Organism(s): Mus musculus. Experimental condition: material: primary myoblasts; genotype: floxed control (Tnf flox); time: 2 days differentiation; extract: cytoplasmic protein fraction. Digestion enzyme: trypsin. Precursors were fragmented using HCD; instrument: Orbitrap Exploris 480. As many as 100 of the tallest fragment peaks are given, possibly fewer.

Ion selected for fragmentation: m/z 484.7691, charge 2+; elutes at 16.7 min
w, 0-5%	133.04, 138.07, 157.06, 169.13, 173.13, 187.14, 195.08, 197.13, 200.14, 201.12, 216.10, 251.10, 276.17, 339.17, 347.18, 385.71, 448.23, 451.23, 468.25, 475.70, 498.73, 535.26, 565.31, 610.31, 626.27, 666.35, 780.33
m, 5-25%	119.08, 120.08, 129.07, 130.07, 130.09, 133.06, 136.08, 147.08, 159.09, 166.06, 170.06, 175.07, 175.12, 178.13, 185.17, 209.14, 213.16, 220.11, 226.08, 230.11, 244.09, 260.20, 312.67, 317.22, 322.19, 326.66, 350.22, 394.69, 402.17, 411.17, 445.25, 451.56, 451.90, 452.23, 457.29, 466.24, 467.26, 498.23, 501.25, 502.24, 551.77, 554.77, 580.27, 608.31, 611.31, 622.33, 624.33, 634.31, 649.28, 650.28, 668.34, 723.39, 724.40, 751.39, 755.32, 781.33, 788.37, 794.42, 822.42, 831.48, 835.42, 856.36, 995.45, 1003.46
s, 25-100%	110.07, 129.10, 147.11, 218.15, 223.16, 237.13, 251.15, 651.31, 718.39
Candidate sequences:
  HINTWVAK | 99%
Chemical formula: C45H69N13O11; Intensity explained: 39%; Bonds covered: 6 of 7; Specificity: one end was not made by the enzyme; Order taken from the database: N3-T4
Fragment annotation:
110.07,imm(H)
129.10,y1-H2O
130.09,y1-NH3
147.11,y1
159.09,imm(W)
200.14,y2-H2O
201.12,y2-NH3
218.15,y2
223.16,a2
251.15,b2
317.22,y3
326.66,b5^2+
347.18,b3-H2O
402.17,internal NTW
448.23,b4-H2O
466.24,b4
501.25,internal NTWV
634.31,b5-H2O
718.39,y6
751.39,b6
822.42,b7
831.48,y7